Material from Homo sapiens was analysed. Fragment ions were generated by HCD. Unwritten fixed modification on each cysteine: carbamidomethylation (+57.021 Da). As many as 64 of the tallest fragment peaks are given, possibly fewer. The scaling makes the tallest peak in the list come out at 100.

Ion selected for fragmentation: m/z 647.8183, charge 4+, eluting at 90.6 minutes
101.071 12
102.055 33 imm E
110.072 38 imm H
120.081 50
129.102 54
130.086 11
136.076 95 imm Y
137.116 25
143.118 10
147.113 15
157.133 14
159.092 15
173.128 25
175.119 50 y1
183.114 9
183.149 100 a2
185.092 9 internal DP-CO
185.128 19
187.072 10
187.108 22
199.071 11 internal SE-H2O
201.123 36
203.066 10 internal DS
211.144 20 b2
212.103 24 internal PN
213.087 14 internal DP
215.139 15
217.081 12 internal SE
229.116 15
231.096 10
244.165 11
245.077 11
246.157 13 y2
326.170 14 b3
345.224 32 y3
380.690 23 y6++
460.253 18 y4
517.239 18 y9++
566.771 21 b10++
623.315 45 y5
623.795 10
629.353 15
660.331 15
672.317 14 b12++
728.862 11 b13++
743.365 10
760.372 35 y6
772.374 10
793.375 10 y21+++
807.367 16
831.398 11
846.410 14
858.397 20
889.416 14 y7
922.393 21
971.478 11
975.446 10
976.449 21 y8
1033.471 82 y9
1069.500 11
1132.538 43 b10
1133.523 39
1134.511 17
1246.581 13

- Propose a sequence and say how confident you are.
  PLDSTSRIM[+15.9949]DPNIVGSEHYDVAR, probability 0.98

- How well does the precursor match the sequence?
  The expected m/z is 647.8157, making the error +4.0 ppm.

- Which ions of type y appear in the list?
  y1, y2, y3, y4, y5, y6, y7, y8, y9 and y21.

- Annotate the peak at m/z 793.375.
  The peak at m/z 793.375 is assigned to y21+++, which represents the last 21 residues (DSTSRIMDPNIVGSEHYDVAR), charge 3+.

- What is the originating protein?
  ATP synthase F(1) complex subunit beta, mitochondrial (ATP5F1B, P06576), residues 400 to 422.